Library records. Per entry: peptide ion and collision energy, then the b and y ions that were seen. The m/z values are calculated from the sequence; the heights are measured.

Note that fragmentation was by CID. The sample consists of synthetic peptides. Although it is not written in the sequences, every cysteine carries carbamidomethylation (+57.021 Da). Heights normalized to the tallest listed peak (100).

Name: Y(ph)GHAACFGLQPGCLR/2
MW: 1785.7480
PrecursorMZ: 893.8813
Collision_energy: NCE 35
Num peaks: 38
288.203 6 y2
422.229 2 y7 2+
438.117 16 b3
444.149 7 b7 2+
448.234 3 y3
505.255 4 y4
509.154 14 b4
524.274 1 y9 2+
529.202 2 b9 2+
580.192 16 b5
593.231 5 b10 2+
602.308 100 y5
604.289 6 y10 2+
639.808 11 y11 2+
641.757 3 b11 2+
670.268 3 b12 2+
675.326 2 y12 2+
730.366 32 y6
740.222 9 b6
743.856 33 y13 2+
750.283 5 b13 2+
772.366 9 y14 2+
806.825 10 b14 2+
843.451 13 y7
887.291 4 b7
900.472 16 y8
944.312 8 b8
1047.540 18 y9
1057.396 26 b9
1185.455 79 b10
1207.571 25 y10
1278.608 34 y11
1282.507 3 b11
1339.529 4 b12
1349.645 22 y12
1486.704 2 y13
1499.560 4 b13
1612.644 6 b14

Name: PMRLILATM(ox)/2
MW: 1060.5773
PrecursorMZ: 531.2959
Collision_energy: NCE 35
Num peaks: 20
166.053 21 y1
229.101 1 b2
267.101 49 y2
338.138 27 y3
362.731 2 b6 2+
385.202 8 b3
398.249 4 b7 2+
417.249 3 y7 2+
448.773 11 b8 2+
451.222 32 y4
482.770 6 y8 2+
498.286 15 b4
564.306 4 y5
611.370 71 b5
677.390 4 y6
724.454 92 b6
795.491 100 b7
833.491 8 y7
896.539 61 b8
964.532 2 y8

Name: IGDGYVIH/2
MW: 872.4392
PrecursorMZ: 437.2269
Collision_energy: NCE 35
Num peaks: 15
156.077 7 y1
171.113 29 b2
269.161 6 y2
286.140 11 b3
343.161 7 b4
352.174 20 y6 2+
368.229 16 y3
380.685 10 y7 2+
506.225 8 b5
531.293 12 y4
588.314 16 y5
605.293 4 b6
703.341 100 y6
718.377 4 b7
760.362 100 y7

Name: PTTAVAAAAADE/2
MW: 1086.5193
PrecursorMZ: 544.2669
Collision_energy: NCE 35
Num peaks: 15
263.087 17 y2
300.155 1 b3
334.124 20 y3
371.193 4 b4
405.162 83 y4
470.261 69 b5
476.199 61 y5
612.335 75 b7
618.273 40 y7
683.372 100 b8
717.341 4 y8
754.409 37 b9
788.378 1 y9
825.446 22 b10
940.473 17 b11

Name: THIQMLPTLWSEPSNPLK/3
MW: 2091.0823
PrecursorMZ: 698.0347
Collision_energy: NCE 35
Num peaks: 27
328.192 3 y6 2+
357.250 8 y3
436.230 1 y8 2+
471.293 3 y4
518.286 4 b9 2+
529.269 15 y9 2+
558.325 2 y5
585.811 3 y10 2+
611.297 48 b5
654.842 21 b11 2+
655.377 100 y6
684.862 12 y12 2+
719.363 35 b12 2+
724.381 20 b6
741.404 1 y13 2+
784.420 20 y7
811.406 4 b14 2+
868.427 17 b15 2+
871.452 33 y8
916.954 2 b16 2+
922.482 8 b8
927.495 2 y16 2+
973.496 7 b17 2+
1035.566 18 b9
1057.531 12 y9
1221.645 3 b10
1437.719 1 b12

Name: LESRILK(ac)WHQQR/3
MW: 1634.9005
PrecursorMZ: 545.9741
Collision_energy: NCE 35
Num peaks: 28
175.119 5 y1
243.134 8 b2
243.637 3 b4 2+
284.651 15 y4 2+
300.179 5 b5 2+
303.178 10 y2
356.721 3 b6 2+
377.691 10 y5 2+
431.236 53 y3
441.774 10 b7 2+
462.744 8 y6 2+
486.267 5 b4
519.286 10 y7 2+
534.814 30 b8 2+
568.295 55 y4
575.828 3 y8 2+
599.351 5 b5
603.343 20 b9 2+
653.878 5 y9 2+
667.372 10 b10 2+
697.394 100 y10 2+
712.435 15 b6
731.402 8 b11 2+
754.374 38 y5
761.916 47 y11 2+
882.541 28 b7
924.480 5 y6
1068.620 12 b8

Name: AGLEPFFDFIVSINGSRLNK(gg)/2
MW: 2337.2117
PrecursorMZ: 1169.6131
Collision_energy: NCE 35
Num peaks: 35
371.193 1 b4
375.199 3 y2
488.283 3 y3
615.314 4 b6
644.384 7 y4
731.416 7 y5
762.382 9 b7
788.437 27 y6
862.460 2 y14 2+
877.409 12 b8
902.480 70 y7
925.975 2 b17 2+
935.994 1 y15 2+
984.521 46 y16 2+
1015.564 24 y8
1024.477 12 b9
1039.539 9 b19 2+
1049.042 8 y17 2+
1102.596 100 y9
1105.584 6 y18 2+
1134.095 4 y19 2+
1137.562 29 b10
1201.665 58 y10
1236.630 24 b11
1314.749 21 y11
1323.662 5 b12
1436.746 2 b13
1461.817 30 y12
1550.789 4 b14
1576.844 15 y13
1723.913 11 y14
1850.944 6 b17
1870.981 2 y15
1964.028 6 b18
1968.034 8 y16